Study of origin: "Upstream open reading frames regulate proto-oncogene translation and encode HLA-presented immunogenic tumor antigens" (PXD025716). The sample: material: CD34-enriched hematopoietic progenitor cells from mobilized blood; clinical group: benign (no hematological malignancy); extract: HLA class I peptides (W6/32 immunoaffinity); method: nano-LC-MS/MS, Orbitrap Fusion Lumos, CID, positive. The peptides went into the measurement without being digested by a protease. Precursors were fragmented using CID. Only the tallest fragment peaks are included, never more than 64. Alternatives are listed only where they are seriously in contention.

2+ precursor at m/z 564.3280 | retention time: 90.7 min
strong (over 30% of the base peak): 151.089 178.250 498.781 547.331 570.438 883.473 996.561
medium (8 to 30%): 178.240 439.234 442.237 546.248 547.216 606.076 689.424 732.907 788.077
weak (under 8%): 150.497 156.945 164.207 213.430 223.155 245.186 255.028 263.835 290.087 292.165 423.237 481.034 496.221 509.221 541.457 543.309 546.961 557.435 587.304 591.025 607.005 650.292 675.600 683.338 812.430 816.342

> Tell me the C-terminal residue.
Leucine or isoleucine (L/I).

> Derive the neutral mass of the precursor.
1126.641 Da, from (m/z − 1.00728) × 2.

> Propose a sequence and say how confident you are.
1) KYFPYLALI (0.99)

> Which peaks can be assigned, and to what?
- 245.19: y2
- 292.17: b2
- 439.23: b3
- 442.24: b7 2+
- 498.78: b8 2+
- 689.42: y6
- 812.43: b6
- 883.47: b7
- 996.56: b8

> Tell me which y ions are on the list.
y2 and y6.

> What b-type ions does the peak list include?
b2, b3, b6, b7 and b8.

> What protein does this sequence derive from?
Volume-regulated anion channel subunit LRRC8D (LRRC8D, Q7L1W4), residues 163 to 171.

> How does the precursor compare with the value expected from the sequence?
Referenced to the computed m/z of 564.3286, the error is -1.1 ppm.